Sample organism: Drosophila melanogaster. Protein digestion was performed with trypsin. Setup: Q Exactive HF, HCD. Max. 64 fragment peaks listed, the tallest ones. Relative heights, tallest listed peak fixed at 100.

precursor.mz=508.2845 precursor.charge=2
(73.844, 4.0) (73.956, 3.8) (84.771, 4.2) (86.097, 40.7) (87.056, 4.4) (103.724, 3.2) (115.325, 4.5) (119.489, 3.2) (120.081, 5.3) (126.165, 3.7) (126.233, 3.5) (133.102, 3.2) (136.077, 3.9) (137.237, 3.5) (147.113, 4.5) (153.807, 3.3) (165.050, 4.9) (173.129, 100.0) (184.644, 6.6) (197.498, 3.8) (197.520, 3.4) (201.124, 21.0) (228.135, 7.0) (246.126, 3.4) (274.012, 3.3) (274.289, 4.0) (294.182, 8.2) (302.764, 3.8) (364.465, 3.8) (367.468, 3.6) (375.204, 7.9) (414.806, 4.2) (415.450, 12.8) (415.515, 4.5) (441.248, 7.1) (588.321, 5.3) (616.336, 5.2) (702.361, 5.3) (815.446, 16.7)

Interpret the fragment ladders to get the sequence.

Precursor m/z = 508.2845, charge = 2+, neutral mass = 1014.554 Da.

y ladder, starting at 19.018 for water plus a proton, read from the C-terminus:
y1 147.113: +128.095 = K
y2 294.182: +147.069 = F
y3 441.248: +147.066 = F
y4 588.321: +147.073 = F
y5 702.361: +114.040 = N
y6 815.446: +113.085 = L/I
Delta (MH+ - last y): 200.12 = possibly L/I + S, or T + V (order not shown)

What the steps support is (200.12 Da)LNFFFK; they leave the rest open. Read L as L or I.

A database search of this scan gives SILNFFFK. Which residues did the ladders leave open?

The gap of 200.12 is SI, calculated 200.116.
Whole peptide: calculated 1014.554 Da, measured 1014.554.

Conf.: 0.99
Annotated peaks:
147.11  y1
294.18  y2
441.25  y3
588.32  y4
702.36  y5
815.45  y6
201.12  b2
173.13  a2
228.14  internal LN
375.20  internal LNF
86.10  imm L/I
87.06  imm N
120.08  imm F